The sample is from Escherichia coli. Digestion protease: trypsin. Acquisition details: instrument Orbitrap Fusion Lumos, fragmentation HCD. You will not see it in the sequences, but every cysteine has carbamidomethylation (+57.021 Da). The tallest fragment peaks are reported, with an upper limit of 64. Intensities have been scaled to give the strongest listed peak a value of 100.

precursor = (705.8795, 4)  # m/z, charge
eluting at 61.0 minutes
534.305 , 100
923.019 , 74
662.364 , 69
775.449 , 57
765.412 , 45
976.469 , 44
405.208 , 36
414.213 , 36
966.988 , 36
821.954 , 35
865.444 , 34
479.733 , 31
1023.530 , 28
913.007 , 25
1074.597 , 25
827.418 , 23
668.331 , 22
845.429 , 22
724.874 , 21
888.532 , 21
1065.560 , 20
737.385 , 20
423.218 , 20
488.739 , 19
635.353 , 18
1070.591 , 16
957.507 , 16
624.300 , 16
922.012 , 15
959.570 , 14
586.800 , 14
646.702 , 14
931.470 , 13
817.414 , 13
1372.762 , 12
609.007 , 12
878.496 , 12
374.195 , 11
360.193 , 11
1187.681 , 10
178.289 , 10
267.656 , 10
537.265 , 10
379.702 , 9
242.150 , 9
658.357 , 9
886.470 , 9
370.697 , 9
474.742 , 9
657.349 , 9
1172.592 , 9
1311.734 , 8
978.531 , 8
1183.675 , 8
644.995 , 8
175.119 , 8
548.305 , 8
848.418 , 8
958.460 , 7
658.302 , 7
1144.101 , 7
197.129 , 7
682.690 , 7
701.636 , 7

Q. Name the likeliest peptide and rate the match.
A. HHVPSVTSMPVYLGQLDALLQPYVR, probability 0.99

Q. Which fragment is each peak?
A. 175.12 [y(1)], 197.13 [internal VP], 242.15 [internal QL], 267.66 [y(4)²⁺], 360.19 [internal PVY], 370.70 [b(7)-H2O²⁺], 374.20 [b(3)], 379.70 [b(7)²⁺], 414.21 [b(8)-H2O²⁺], 423.22 [b(8)²⁺], 479.73 [b(9)-H2O²⁺], 488.74 [b(9)²⁺], 534.31 [y(4)], 537.27 [b(10)²⁺], 586.80 [b(11)²⁺], 645.00 [b(18)³⁺], 657.35 [b(6)], 658.36 [internal PVYLGQ], 662.36 [y(5)], 668.33 [b(12)²⁺], 682.69 [b(19)³⁺], 724.87 [b(13)²⁺], 775.45 [y(6)], 817.41 [b(15)²⁺], 827.42 [b(8)-H2O], 845.43 [b(8)], 865.44 [b(16)-NH3²⁺], 888.53 [y(7)], 923.02 [y(16)²⁺], 931.47 [b(17)²⁺], 958.46 [b(9)-H2O], 959.57 [y(8)], 966.99 [b(18)²⁺], 976.47 [b(9)], 1023.53 [b(19)²⁺], 1074.60 [y(9)], 1144.10 [b(21)²⁺], 1172.59 [b(11)], 1187.68 [y(10)], 1372.76 [y(12)]

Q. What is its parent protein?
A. Uncharacterized protein YjjI (yjjI, P37342), residues 107 to 131.

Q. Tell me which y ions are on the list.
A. y1, y4, y5, y6, y7, y8, y9, y10, y12 and y16.

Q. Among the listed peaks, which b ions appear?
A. b3, b6, b7, b8, b9, b10, b11, b12, b13, b15, b17, b18, b19 and b21.